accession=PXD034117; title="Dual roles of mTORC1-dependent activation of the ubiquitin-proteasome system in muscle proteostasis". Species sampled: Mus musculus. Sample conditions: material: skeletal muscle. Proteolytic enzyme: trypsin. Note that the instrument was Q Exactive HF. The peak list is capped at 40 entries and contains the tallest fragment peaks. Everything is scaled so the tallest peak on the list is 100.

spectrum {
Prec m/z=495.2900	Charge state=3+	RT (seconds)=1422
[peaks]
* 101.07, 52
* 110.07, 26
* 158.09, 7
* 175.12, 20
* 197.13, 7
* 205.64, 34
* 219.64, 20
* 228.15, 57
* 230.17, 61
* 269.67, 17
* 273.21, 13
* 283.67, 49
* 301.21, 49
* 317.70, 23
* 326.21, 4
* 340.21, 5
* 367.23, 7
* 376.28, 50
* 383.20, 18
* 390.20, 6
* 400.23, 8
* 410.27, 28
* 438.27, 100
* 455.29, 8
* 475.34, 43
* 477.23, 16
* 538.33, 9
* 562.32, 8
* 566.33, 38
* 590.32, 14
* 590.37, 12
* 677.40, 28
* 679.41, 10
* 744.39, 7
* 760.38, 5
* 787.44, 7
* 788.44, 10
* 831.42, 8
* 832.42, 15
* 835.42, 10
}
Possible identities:
#1 (tmt)-AHQLQSDVK(tmt): 90%
Modified residues: a TMT 6/10/11-plex tag on the N-terminus and a TMT 6/10/11-plex tag on K9 | Monoisotopic mass: 1482.8560 Da | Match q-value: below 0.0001 | Source protein: Nebulin-related-anchoring protein (Nrap, Q80XB4) | Position in protein: 1643-1651 | Neutral mass: 1482.848 Da
Fragment annotation:
438.27  b2+
230.17  cleaved tag
101.07  imm Q
376.28  y1+
283.67  b3++
301.21  b1+
475.34  y2+
566.33  b3+
410.27  a2+
677.40  y4+
110.07  imm H
219.64  b2++
273.21  a1+
590.37  y3+
788.44  y5-NH3+
679.41  b4+
538.33  a3+
340.21  b4++